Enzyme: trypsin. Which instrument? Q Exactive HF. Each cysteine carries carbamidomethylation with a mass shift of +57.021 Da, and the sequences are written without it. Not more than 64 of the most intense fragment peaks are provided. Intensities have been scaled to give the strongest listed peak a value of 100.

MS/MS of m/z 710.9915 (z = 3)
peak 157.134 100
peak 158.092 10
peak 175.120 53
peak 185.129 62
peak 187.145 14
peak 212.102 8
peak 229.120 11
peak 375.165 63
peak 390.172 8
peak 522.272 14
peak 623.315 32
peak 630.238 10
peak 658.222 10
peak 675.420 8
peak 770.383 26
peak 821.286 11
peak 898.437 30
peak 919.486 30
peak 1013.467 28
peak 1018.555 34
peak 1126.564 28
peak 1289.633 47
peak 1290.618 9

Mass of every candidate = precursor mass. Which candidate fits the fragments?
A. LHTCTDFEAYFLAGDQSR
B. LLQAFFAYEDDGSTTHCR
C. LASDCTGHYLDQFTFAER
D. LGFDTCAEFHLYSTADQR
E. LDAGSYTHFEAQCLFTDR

Best fit: C

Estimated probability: 0.99
Labelled peaks: 157.134 [a2+], 158.092 [y1-NH3+], 175.120 [y1+], 185.129 [b2+], 229.120 [internal LD], 522.272 [y4+], 623.315 [y5+], 770.383 [y6+], 898.437 [y7+], 1013.467 [y8+], 1126.564 [y9+], 1289.633 [y10+]